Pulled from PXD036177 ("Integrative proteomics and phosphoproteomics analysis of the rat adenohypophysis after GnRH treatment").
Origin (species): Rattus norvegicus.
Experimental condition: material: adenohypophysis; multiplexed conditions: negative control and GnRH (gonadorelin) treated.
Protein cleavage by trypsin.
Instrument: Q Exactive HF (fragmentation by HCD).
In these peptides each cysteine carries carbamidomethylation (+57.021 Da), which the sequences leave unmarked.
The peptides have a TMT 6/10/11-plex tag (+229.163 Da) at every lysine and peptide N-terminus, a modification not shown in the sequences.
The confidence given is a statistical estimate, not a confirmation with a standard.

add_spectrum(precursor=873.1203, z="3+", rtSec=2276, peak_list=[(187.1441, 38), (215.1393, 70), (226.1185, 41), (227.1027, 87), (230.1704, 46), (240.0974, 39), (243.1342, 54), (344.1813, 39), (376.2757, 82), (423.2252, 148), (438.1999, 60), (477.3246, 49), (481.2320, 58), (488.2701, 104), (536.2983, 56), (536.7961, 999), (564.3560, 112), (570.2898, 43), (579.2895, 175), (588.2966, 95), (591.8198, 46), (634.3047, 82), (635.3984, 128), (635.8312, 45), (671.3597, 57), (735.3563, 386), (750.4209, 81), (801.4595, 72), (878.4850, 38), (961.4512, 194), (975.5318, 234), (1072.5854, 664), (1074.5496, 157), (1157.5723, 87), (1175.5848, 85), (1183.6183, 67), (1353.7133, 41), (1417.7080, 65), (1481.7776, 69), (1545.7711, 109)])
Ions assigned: 187.14 internal LT-CO, 215.14 internal LT, 226.12 internal QP, 227.10 internal PE, 230.17 whole tag, 243.13 internal EL, 344.18 internal ELT, 376.28 y1, 438.20 internal PPQD, 477.32 y2, 488.27 y7 2+, 536.80 y8 2+, 564.36 y3, 591.82 y9-H2O 2+, 634.30 b4, 635.40 y4, 671.36 b5-CH4SO, 735.36 b5, 750.42 y5, 878.49 y6, 961.45 b7, 975.53 y7, 1072.59 y8, 1157.57 b9-H2O, 1175.58 b9, 1183.62 y9-NH3, 1353.71 b11-CH4SO, 1417.71 b11, 1481.78 b12-CH4SO, 1545.77 b12
Top hit: M[Oxidation]AGETPELTLEQPPQDASTK
Conf.: almost certain
Chemical formula: C106[13C]8H187N25[15N]2O40S
Calculated monoisotopic mass: 2616.3358 Da
Neutral mass: 2616.339 Da
Stretches of unproven order: M1-E4, P6-E7, L8-T9, L10-E11